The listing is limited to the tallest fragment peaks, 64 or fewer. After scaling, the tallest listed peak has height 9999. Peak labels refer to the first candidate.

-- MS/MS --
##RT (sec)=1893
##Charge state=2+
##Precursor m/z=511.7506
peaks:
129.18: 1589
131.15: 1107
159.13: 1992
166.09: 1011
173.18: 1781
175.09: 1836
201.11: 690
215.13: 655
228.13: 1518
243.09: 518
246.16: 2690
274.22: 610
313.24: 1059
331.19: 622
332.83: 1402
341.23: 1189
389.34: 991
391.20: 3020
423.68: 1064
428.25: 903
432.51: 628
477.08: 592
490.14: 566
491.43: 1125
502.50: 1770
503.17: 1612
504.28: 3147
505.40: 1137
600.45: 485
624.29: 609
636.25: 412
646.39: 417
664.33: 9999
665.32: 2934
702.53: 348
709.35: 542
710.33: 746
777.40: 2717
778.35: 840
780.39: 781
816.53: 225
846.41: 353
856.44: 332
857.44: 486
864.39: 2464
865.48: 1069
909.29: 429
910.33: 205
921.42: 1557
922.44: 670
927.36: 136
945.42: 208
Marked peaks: 131.15 = a2, 159.13 = b2, 175.09 = y1, 228.13 = b3-18, 246.16 = b3, 331.19 = a4, 332.83 = y5^2, 341.23 = b4-18, 389.34 = y6^2, 391.20 = y3, 423.68 = y7-18^2, 504.28 = y4, 505.40 = y4 13C, 646.39 = y5-18, 664.33 = y5, 665.32 = y5 13C, 777.40 = y6, 778.35 = y6 13C, 846.41 = y7-18, 864.39 = y7, 865.48 = y7 13C, 921.42 = y8, 922.44 = y8 13C
Interpretation: TGSIC[Carbamidomethyl]ISER
Confidence: 0.99
Modifications: carbamidomethylation on C5 | Formula: C40H71N13O16S | Matched intensity: 68% | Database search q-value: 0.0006 | Neutral mass: 1021.487 Da | Order not fixed by the main ion series: S7-E8

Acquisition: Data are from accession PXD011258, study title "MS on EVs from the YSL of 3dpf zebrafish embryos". The origin of the sample is Danio rerio. Embryos dissociated with collagenase I; exosomes isolated from supernatant by ultracentrifugation; GFP-trap enrichment; nanoLC C18 100 min gradient on Orbitrap Fusion, HCD with ion trap MS2. Recorded for this sample: material: extracellular vesicles. Proteolysis was carried out with trypsin. The peptide ions were fragmented by HCD; the mass spectrometer was LTQ Orbitrap. Fragment masses are of low resolution, good to about 0.5 m/z.